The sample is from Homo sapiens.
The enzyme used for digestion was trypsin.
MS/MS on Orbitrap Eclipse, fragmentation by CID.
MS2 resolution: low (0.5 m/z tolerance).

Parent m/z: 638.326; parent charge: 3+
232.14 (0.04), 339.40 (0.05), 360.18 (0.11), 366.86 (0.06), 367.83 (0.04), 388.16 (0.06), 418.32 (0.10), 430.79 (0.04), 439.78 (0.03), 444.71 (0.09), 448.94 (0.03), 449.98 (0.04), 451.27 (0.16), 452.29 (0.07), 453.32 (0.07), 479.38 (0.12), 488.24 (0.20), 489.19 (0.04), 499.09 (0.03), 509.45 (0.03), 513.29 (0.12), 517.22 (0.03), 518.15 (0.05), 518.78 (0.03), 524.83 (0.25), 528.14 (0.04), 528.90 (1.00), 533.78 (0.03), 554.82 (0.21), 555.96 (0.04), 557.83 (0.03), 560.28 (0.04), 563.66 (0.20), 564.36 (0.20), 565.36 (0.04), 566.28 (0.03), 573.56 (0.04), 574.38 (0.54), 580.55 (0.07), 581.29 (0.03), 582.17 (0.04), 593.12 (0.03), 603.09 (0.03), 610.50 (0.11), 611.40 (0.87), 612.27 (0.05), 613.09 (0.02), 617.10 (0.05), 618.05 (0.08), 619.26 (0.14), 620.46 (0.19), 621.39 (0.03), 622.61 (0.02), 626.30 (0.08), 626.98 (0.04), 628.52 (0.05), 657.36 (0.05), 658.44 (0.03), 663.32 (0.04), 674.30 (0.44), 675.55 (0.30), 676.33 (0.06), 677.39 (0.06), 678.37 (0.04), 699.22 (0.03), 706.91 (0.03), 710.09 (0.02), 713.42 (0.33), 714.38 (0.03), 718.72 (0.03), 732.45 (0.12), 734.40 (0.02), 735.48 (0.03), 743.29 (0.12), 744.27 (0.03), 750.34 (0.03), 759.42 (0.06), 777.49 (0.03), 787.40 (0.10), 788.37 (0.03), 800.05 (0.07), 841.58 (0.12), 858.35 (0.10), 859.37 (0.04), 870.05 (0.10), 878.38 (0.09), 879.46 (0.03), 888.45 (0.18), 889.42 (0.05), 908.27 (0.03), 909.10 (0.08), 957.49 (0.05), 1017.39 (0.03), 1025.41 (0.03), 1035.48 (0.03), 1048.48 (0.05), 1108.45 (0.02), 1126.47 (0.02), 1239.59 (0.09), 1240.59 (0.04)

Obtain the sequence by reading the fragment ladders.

Precursor m/z = 638.326, charge = 3+, neutral mass = 1911.956 Da.

For the y series, read from the C-terminus and start from water plus a proton (19.018):
y2 232.14: +213.12 = perhaps G + R, or N + V (order unknown)
y3 360.18: +128.04 = Q
y4 488.24: +128.06 = Q
y5 674.30: +186.06 = W
y6 787.40: +113.10 = L/I
y7 888.45: +101.05 = T
y8 1035.48: +147.03 = F
The whole peptide (MH+) lies 877.48 above the last y ion, matching a stretch that the mass alone does not identify

b ions, from the N-terminus, starting at a proton (1.007):
b ion 663.32: +662.31 = a stretch that the mass alone does not identify
b ion 750.34: +87.02 = S
b ion 878.38: +128.04 = Q
b ion 1025.41: +147.03 = F
b ion 1126.47: +101.06 = T
b ion 1239.59: +113.12 = L/I

That gives <gap 662.31>SQFTLWQQ<gap 213.12>; these steps do not settle the rest. L stands for leucine or isoleucine, which have the same mass.

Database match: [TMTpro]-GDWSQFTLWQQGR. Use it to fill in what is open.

662.31 = [TMTpro]-GDW (calculated 662.335)
213.12 = GR (calculated 213.123)
Calculated mass 1911.955 Da; observed 1911.956 Da.

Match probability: 0.99
Fragment ions: y2 at 232.14, y3 at 360.18, y7^2 at 444.71, y4 at 488.24, y4 iso1 at 489.19, b6^2 at 513.29, b7-H2O^2 at 554.82, b7^2 at 563.66, b8-H2O^2 at 611.40, b8^2 at 620.46, y10^2 at 626.30, b3 at 663.32, y5 at 674.30, b9^2 at 713.42, b4 at 750.34, y6 at 787.40, y6 iso1 at 788.37, b11^2 at 841.58, b12^2 at 870.05, b5 at 878.38, b5 iso1 at 879.46, y7 at 888.45, y7 iso1 at 889.42, b6 at 1025.41, y8 at 1035.48, b7 at 1126.47, b8 at 1239.59, b8 iso1 at 1240.59